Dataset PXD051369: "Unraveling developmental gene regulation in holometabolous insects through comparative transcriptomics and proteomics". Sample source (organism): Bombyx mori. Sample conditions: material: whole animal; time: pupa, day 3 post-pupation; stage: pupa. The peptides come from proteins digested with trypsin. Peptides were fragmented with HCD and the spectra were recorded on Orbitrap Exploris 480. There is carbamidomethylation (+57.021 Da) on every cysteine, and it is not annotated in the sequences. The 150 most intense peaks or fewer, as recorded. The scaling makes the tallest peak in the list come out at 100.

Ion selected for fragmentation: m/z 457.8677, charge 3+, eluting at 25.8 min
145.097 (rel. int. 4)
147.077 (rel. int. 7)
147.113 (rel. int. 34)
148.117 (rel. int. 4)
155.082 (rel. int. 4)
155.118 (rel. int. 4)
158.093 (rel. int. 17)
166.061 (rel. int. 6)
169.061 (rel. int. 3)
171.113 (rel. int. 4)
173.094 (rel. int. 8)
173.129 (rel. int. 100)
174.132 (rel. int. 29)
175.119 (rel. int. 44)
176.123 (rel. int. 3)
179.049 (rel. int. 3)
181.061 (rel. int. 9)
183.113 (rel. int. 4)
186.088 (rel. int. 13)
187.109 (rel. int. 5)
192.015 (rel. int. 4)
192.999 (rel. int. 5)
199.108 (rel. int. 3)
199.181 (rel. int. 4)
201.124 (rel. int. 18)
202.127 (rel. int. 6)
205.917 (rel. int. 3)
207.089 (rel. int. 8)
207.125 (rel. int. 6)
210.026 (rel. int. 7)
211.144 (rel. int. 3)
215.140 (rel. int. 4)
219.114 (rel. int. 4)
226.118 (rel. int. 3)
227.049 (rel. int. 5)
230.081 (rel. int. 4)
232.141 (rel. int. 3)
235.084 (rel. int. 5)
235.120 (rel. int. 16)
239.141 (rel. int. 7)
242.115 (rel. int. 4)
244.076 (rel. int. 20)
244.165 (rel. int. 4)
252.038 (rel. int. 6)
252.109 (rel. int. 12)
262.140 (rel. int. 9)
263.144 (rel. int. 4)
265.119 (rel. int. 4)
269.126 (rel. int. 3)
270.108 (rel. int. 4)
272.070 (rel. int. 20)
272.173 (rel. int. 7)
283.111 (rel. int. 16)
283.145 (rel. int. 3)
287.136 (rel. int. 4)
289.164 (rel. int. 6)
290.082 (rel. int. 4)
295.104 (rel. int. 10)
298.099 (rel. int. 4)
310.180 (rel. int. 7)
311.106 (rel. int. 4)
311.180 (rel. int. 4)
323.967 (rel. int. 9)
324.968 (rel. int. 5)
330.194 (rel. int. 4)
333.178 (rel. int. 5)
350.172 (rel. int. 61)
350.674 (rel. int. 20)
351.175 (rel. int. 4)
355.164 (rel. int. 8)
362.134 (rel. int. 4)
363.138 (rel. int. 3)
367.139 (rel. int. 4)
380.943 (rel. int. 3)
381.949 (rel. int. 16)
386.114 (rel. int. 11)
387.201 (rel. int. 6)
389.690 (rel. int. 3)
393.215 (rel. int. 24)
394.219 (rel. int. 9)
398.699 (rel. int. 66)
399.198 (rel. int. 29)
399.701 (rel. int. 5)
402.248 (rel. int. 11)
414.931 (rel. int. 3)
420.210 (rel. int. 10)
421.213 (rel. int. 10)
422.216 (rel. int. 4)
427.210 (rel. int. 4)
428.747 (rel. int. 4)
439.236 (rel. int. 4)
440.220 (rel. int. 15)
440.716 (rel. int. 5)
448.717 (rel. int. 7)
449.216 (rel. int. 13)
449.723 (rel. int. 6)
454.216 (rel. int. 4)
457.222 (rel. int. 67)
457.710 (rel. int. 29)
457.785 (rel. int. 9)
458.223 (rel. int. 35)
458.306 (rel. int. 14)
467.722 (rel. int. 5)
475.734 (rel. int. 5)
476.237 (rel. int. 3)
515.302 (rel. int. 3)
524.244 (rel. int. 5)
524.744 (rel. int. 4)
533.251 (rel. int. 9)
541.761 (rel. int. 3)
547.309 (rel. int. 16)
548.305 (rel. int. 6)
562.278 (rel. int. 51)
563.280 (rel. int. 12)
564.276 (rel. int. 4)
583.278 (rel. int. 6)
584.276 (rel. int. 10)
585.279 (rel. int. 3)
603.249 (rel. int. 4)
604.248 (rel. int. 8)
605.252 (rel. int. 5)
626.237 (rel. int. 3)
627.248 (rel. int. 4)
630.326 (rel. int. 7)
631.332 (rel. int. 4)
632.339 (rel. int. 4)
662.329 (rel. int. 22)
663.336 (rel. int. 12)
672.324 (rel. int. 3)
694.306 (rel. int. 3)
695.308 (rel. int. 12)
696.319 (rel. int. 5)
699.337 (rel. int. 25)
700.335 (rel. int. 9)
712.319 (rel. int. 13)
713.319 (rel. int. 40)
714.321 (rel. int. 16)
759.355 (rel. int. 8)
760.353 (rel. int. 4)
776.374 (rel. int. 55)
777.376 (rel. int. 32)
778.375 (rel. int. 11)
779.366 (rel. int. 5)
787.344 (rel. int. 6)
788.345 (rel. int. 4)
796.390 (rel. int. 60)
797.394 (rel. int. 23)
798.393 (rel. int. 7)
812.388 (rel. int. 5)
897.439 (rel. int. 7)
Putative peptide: ECNATPHCINR, 99%
Chemical formula: C53H86N20O19S2; Theoretical neutral mass: 1370.5820 Da; Error: -0.5 ppm; Bond coverage: 8 of 10; Observed mass: 1370.581 Da; Order taken from the database: E1-C2, N3-A4
Fragment ions: 158.093 -> y(1)-17, 175.119 -> y(1), 176.123 -> y(1) M+1, 269.126 -> int. NAT-18, 272.070 -> b(2)-18, 287.136 -> int. NAT, 289.164 -> y(2), 290.082 -> b(2), 350.172 -> y(5)^2, 350.674 -> y(5)^2 M+1, 351.175 -> y(5)^2 M+2, 386.114 -> b(3)-18, 398.699 -> y(6)^2, 399.198 -> y(6)^2 M+1, 399.701 -> y(6)^2 M+2, 402.248 -> y(3), 440.220 -> y(7)-18^2, 475.734 -> y(8)-18^2, 476.237 -> y(8)-18^2 M+1, 533.251 -> y(9)-17^2, 541.761 -> y(9)^2, 562.278 -> y(4), 563.280 -> y(4) M+1, 699.337 -> y(5), 700.335 -> y(5) M+1, 779.366 -> y(6)-17, 796.390 -> y(6), 797.394 -> y(6) M+1, 798.393 -> y(6) M+2, 897.439 -> y(7)
Apparently also in the isolation window: TVEYSADK/2 at m/z 456.72, with 147.113 -> y(1), 201.124 -> b(2), 262.140 -> y(2), 333.178 -> y(3), 420.210 -> y(4), 583.278 -> y(5), 712.319 -> y(6)